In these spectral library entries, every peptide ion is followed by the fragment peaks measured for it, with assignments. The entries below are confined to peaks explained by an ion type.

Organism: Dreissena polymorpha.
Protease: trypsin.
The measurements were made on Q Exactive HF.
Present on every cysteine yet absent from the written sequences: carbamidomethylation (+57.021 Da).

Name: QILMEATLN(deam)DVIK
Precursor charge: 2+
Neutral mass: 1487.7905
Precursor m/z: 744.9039
# mass,RelativeIntensity,annotation
104.053,130,immonium M
129.102,181,y1-H2O
130.086,120,y1-NH3
147.113,230,y1
187.144,75,TL-CO internal
197.128,406,TL-H2O internal
214.155,999,a2
215.139,67,TL internal
217.136,159,LM-CO internal
224.139,242,b2-H2O
225.124,69,b2-NH3
233.095,55,ME-CO internal
242.150,421,b2
245.132,77,LM internal
260.197,176,y2
261.090,169,ME internal
330.129,78,N(deam)DV internal
332.129,55,MEA internal
337.223,208,b3-H2O
338.206,348,b3-NH3
344.145,69,LN(deam)D internal
355.234,189,b3
359.265,108,y3
374.173,57,LME internal
443.216,65,LN(deam)DV internal
469.247,67,b4-NH3
474.293,163,y4
589.320,144,y5
668.345,31,b6-H2O
702.401,138,y6
735.896,62,precursor-H2O++
769.394,48,b7-H2O
803.451,204,y7
874.488,311,y8
985.515,118,y9-H2O
1003.530,317,y9
1112.536,159,b10-H2O
1134.569,271,y10
1247.656,321,y11
Conf.: almost certain, 99%

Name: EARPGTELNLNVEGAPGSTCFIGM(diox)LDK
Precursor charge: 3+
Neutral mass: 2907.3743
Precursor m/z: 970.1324
# mass,RelativeIntensity,annotation
200.138,28,LN-CO internal
214.119,79,NV internal
228.134,168,LN internal
229.117,30,VE internal
242.113,29,PGS internal
262.138,88,y2
286.139,77,VEG internal
325.151,58,NVE-H2O internal
343.164,57,NVE internal
357.185,128,b3
375.225,60,y3
484.744,78,b9++
538.251,52,y4
541.285,143,b10++
589.793,30,b11-NH3++
595.276,380,y5
598.310,122,b11++
612.309,60,b6
638.833,53,b12-H2O++
639.330,76,b12-NH3++
647.842,163,b12++
650.263,68,PGSTCF internal
670.304,55,y12-H2O++
679.309,446,y12++
708.360,145,y6
723.348,57,b7-H2O
724.333,55,b7-NH3
741.352,137,b7
836.425,63,b8-H2O
854.436,123,b8
855.436,216,y7
950.466,70,b9-H2O
968.481,286,b9
1015.456,127,y8
1053.568,83,a10
1081.563,167,b10
1116.501,87,y9
1178.586,51,b11-NH3
1195.609,241,b11
1203.545,114,y10
1260.557,152,y11
1266.681,78,a12
1294.671,67,b12
1339.609,52,y12-H2O
1357.613,999,y12
1423.710,86,b13
1480.747,90,b14
1485.676,145,y14
1523.777,281,a15
1534.761,30,b15-NH3
1551.770,255,b15
1552.774,265,b15 isotope
1614.710,79,y15
Conf.: highly likely, 90%